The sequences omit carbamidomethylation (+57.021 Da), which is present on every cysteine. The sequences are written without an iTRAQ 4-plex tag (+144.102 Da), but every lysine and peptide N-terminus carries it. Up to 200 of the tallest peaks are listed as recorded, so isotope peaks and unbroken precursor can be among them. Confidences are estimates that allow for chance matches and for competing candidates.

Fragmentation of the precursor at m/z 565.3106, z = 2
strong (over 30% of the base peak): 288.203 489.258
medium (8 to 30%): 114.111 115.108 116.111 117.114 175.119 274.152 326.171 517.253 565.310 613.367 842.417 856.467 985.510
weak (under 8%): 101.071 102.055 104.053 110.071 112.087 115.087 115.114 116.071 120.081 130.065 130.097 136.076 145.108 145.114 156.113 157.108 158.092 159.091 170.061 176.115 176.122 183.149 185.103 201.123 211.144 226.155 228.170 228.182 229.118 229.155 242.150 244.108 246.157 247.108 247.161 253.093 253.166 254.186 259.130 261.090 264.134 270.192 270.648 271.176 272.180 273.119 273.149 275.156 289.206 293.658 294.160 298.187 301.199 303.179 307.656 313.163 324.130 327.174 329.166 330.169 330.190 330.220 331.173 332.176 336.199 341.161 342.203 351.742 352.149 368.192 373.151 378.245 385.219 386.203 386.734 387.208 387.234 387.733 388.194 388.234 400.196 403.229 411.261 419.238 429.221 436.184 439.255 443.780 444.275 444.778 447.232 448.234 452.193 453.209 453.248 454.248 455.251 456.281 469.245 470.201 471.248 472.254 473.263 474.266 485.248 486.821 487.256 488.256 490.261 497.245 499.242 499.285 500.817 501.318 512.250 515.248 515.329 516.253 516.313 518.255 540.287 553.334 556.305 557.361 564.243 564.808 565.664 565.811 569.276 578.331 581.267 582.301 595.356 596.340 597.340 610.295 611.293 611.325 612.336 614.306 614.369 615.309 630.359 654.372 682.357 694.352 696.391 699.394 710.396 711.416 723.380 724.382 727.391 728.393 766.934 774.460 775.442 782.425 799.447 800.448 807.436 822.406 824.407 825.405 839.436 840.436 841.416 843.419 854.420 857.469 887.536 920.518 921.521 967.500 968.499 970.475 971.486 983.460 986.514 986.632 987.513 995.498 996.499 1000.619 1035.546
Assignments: 288.203 is y2 | 489.258 is a3 | 517.253 is b3 | 175.119 is y1 | 613.367 is y5 | 856.467 is y7 | 116.111 is reporter | 117.114 is reporter | 114.111 is reporter | 115.108 is reporter | 842.417 is b6 | 565.310 is precursor^2 | 274.152 is b1 | 326.171 is internal-PLD | 331.173 is b2 | 246.157 is a1 | 289.206 is y2+i | 271.176 is y2-NH3 | 145.108 is cleaved tag | 490.261 is a3+i | 857.469 is y7+i | 565.811 is precursor^2+i | 596.340 is y5-NH3 | 158.092 is y1-NH3 | 614.369 is y5+i | 843.419 is b6+i | 518.255 is b3+i | 799.447 is y6 | 727.391 is b5 | 403.229 is y3 | 614.306 is b4 | 386.203 is y3-NH3 | 183.149 is internal-PL-CO | 201.123 is internal-LD-CO | 439.255 is internal-PLDI | 211.144 is internal-PL | 824.407 is b6-H2O | 229.118 is internal-LD | 699.394 is a5 | 270.192 is y2-H2O | 499.242 is b3-H2O | 839.436 is y7-NH3 | 159.091 is immonium W | 327.174 is internal-PLD+i | 112.087 is immonium R-NH3 | 244.108 is internal-GW | 512.250 is internal-WPLD | 303.179 is a2 | 157.108 is y1-H2O | 728.393 is b5+i | 115.114 is reporter | 176.122 is y1+i | 800.448 is y6+i | 556.305 is precursor-H2O^2 | 341.161 is internal-GWP | 516.313 is y4 | 597.340 is y5-NH3+i | 595.356 is y5-H2O | 840.436 is y7-NH3+i | 387.208 is y3-NH3+i | 275.156 is b1+i | 332.176 is b2+i | 102.055 is immonium E | 272.180 is y2-NH3+i | 782.425 is y6-NH3 | 499.285 is y4-NH3 | 385.219 is y3-H2O | 615.309 is b4+i | 454.248 is internal-GWPL | 247.161 is a1+i | 313.163 is b2-H2O | 825.405 is b6-H2O+i | 342.203 is internal-LDI
Ranked matches:
1. EGWPLDIR, confident, 99%
Calculated monoisotopic mass: 1128.6049 Da; Share of listed intensity explained: 78%; Bonds covered: 7 of 7; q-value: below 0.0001; Protein match: Aconitate hydratase, mitochondrial (Aco2, Q99KI0); Location: 371-378; Measured neutral mass: 1128.607 Da

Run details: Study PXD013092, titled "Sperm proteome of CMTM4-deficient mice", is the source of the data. Sample organism: Mus musculus. Experimental condition: material: sperm; itraq mix: Cmtm4 knockout and wild type. The digesting enzyme was trypsin. What were the spectra measured on? Q Exactive.